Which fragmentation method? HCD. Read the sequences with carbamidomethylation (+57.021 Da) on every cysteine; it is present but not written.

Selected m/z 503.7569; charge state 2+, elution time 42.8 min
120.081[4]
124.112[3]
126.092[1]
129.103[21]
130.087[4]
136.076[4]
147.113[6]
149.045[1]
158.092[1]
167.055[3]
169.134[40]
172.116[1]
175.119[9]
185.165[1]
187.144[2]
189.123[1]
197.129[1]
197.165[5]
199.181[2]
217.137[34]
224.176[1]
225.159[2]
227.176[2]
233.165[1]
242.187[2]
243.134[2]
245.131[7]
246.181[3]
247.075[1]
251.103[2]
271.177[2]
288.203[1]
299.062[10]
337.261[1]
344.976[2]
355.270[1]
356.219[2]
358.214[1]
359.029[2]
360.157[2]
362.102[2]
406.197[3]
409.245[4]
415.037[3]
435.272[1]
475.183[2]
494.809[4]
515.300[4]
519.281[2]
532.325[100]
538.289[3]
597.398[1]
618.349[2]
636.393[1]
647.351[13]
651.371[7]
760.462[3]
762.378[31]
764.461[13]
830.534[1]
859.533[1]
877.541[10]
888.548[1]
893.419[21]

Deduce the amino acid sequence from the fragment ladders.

The precursor, m/z 503.7569 with charge state 2+, has neutral mass 1005.499 Da.

The y ions, taken from the C-terminus, build up from water plus a proton (19.018):
y1 175.119: +156.101 = R
y2 288.203: +113.084 = L/I
y3 435.272: +147.069 = F
y4 532.325: +97.053 = P
y5 647.351: +115.026 = D
y6 762.378: +115.027 = D
y7 893.419: +131.041 = M
End of the y ladder to MH+: 113.09 = L/I

b series | from N-terminus | start H+ (1.007):
b2 245.131: +244.124 = a mass that would fit F + P, or L/I + M
b3 360.157: +115.026 = D
b4 475.183: +115.026 = D

Spectrum assigned to IMDDPFIR (calc. 1005.495 Da). The steps do not tell L from I, so the letters chosen there are not shown by the ladders.

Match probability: 0.99
Fragment matches:
m/z 175.119: y1
m/z 288.203: y2
m/z 435.272: y3
m/z 532.325: y4
m/z 647.351: y5
m/z 762.378: y6
m/z 893.419: y7
m/z 245.131: b2
m/z 360.157: b3
m/z 475.183: b4
m/z 158.092: y1-NH3
m/z 271.177: y2-NH3
m/z 515.300: y4-NH3
m/z 217.137: a2
m/z 247.075: internal-MD
m/z 358.214: internal-PFI
m/z 362.102: internal-MDD
m/z 120.081: imm F